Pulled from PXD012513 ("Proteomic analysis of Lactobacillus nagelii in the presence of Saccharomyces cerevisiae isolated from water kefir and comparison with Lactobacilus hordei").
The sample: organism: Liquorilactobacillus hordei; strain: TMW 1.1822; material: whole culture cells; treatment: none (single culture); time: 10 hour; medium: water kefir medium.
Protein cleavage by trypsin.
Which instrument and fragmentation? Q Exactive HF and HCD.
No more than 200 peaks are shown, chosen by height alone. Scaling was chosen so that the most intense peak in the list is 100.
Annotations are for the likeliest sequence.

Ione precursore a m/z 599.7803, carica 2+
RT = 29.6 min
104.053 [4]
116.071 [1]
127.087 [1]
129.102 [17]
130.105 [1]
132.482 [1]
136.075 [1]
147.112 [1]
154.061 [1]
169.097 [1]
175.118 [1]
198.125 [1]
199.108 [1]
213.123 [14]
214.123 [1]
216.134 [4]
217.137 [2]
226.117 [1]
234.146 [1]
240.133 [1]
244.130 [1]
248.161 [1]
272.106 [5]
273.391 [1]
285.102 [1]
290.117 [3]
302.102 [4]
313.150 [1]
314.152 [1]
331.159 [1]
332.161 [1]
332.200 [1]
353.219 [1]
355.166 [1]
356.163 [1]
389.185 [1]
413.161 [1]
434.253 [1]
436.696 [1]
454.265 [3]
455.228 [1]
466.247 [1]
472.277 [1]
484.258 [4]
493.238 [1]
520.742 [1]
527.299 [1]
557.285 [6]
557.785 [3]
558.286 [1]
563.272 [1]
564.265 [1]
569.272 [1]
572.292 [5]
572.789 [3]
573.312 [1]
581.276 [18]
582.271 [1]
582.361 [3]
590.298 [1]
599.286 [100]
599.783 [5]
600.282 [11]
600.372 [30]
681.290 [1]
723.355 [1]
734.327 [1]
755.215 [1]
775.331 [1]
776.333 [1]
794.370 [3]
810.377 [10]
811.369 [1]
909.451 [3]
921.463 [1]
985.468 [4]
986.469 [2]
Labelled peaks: y7 810.377, precursor++ 599.783, b3-H2O 272.106, imm. M 104.053, y8 909.451, b3 290.117, y1 175.118, y6 723.355, y3 434.253, b4 389.185, y10++ 564.265, y9++ 520.742, y8++ 455.228
Putative peptide: ASMVSSSDMKR
How sure: secure
Mods: none
Elemental formula: C46H83N15O18S2
Share of listed intensity explained: 12%
Backbone bonds with an ion: 7 of 10
Order taken from the database: S6-D8, M9-K10